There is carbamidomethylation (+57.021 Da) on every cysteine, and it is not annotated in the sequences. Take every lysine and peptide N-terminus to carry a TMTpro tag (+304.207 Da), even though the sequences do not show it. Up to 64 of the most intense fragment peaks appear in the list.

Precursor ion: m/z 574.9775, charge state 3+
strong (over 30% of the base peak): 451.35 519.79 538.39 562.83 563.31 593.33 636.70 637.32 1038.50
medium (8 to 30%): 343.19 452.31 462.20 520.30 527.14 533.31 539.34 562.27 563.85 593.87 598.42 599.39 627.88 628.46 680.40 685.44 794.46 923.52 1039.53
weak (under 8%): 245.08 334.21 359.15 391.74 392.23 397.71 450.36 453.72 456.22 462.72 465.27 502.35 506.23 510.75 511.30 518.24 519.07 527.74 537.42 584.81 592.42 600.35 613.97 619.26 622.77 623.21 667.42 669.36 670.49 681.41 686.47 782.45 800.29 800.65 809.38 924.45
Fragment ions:
ion	m/z
y1	451.35
y2	538.39
y3	685.44
y3²⁺	343.19
y5²⁺	465.27
b2	533.31
b3	680.40
b4	794.46
b4²⁺	397.71
b5	923.52
b5²⁺	462.20
b6	1038.50
b6²⁺	519.79
b7²⁺	593.33
b8²⁺	636.70
y3-H2O	667.42
y4-H2O	782.45
b6-H2O²⁺	510.75
b8-H2O²⁺	627.88
y1+i	452.31
y2+i	539.34
b3+i	681.41
y3+i	686.47
b5+i	924.45
b6+i	1039.53
Peptide: DIFNEDFSK (0.99)
Precursor mass error: -0.9 ppm | Share of listed intensity explained: 63% | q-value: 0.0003 | Measured neutral mass: 1721.911 Da

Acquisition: The sample derives from Streptomyces formicae. For digestion, trypsin was used. Which instrument and fragmentation? Orbitrap Eclipse and CID. Low-resolution MS/MS; allow 0.5 m/z on fragment masses.